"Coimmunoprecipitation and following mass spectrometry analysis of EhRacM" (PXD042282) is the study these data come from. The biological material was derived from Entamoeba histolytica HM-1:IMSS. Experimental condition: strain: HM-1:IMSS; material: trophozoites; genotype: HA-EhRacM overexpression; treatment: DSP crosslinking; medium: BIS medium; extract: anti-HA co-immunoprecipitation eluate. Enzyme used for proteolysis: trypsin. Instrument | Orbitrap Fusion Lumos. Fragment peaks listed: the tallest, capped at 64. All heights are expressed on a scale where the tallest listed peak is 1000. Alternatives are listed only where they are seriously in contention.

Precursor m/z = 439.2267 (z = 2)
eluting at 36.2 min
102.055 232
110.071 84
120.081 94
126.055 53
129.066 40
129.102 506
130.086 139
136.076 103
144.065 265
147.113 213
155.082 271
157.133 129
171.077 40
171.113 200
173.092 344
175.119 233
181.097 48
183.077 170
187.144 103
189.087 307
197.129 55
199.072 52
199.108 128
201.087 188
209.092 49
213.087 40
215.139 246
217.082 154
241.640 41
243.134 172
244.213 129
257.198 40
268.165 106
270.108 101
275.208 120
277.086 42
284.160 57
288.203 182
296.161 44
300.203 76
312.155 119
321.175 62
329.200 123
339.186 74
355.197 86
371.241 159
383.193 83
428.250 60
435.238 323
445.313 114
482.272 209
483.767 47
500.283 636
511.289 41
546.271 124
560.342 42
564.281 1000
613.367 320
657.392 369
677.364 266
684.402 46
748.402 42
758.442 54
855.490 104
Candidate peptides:
1. EAIEM(+15.99)LR (99%)
Mass error: +1.5 ppm
Intensity explained: 43%
Bonds covered: 6 of 6
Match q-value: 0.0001
Protein: aspartate--tRNA ligase (EHI_175050, C4LZN0)
Residues: 393-399
Taxon: Entamoeba histolytica
Ion assignments:
* 175.119 = y1
* 288.203 = y2
* 435.238 = y3
* 564.281 = y4
* 677.364 = y5
* 339.186 = y5++
* 748.402 = y6
* 201.087 = b2
* 371.241 = y3-CH4SO
* 500.283 = y4-CH4SO
* 546.271 = y4-H2O
* 613.367 = y5-CH4SO
* 684.402 = y6-CH4SO
* 183.077 = b2-H2O
* 296.161 = b3-H2O
* 102.055 = a1
* 173.092 = a2
Probably co-isolated: DTIEPTPDGIKK/3 at m/z 438.57, with y1 147.113, b2 217.082, y2 275.208, y4 445.313, y5 560.342, y6 657.392, y7 758.442, y8 855.490